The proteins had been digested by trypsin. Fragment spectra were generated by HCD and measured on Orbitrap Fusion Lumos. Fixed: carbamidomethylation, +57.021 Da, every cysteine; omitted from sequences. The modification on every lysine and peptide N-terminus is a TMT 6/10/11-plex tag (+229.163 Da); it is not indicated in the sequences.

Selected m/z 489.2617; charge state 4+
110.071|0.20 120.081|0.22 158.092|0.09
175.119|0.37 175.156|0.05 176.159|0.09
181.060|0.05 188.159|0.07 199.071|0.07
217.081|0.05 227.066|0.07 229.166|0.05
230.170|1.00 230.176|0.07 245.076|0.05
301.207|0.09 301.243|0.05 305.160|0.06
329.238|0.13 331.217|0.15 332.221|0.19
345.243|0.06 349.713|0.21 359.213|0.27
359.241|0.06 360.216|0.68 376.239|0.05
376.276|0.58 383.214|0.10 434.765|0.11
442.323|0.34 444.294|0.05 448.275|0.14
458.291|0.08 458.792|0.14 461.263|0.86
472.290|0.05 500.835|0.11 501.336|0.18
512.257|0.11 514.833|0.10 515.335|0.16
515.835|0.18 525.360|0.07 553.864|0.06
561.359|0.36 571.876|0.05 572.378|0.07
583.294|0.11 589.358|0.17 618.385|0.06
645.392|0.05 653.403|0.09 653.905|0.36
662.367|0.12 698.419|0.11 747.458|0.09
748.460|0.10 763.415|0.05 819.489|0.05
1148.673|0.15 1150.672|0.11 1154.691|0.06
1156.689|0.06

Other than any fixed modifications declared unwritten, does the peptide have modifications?
Negative.

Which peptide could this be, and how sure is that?
AFLHLGQNNFAEAHR 99%

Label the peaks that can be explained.
110.071,imm(H)
120.081,imm(F)
158.092,y1-NH3
175.119,y1
230.170,cleaved tag
301.207,b1
349.713,b4++
383.214,y3
434.765,b6++
448.275,b2
512.257,y4
561.359,b3
583.294,y5
698.419,b4

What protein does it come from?
Trafficking protein particle complex subunit 12 (TRAPPC12, A0A8D0U001), residues 665 to 679; the same sequence is also encoded elsewhere (other genes: 3).

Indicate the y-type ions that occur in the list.
y1, y3, y4 and y5.

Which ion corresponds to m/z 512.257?
The peak at m/z 512.257 is the ion y4, which here means the last 4 residues (EAHR), charge 1+.

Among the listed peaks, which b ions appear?
b1, b2, b3, b4 and b6.